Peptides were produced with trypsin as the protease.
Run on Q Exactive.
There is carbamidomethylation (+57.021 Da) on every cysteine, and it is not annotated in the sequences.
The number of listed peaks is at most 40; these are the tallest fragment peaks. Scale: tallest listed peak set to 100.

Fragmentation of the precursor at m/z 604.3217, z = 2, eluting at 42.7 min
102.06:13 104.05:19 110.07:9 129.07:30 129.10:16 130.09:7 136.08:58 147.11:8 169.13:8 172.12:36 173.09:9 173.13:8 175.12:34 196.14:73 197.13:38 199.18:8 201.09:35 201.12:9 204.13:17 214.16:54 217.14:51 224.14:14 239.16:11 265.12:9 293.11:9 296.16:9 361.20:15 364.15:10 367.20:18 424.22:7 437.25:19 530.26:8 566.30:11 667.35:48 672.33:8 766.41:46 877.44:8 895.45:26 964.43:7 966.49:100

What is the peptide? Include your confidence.
1. QIAEVTEYVR | high

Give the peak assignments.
[(102.06, "Imm-E"), (136.08, "Imm-Y"), (173.09, "int(AE-CO)"), (173.13, "int(VT-CO)"), (175.12, "y(1)"), (201.09, "int(AE)"), (201.12, "int(VT)"), (214.16, "a(2)"), (224.14, "b(2)-H2O"), (265.12, "int(EY-CO)"), (293.11, "int(EY)"), (296.16, "b(3)-NH3"), (424.22, "b(4)-H2O"), (437.25, "y(3)"), (566.30, "y(4)"), (667.35, "y(5)"), (766.41, "y(6)"), (877.44, "y(7)-H2O"), (895.45, "y(7)"), (966.49, "y(8)")]

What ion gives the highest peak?
What appears at m/z 966.49 is y(8), namely the last 8 residues (AEVTEYVR), charge 1+.

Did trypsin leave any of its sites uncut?
It has none.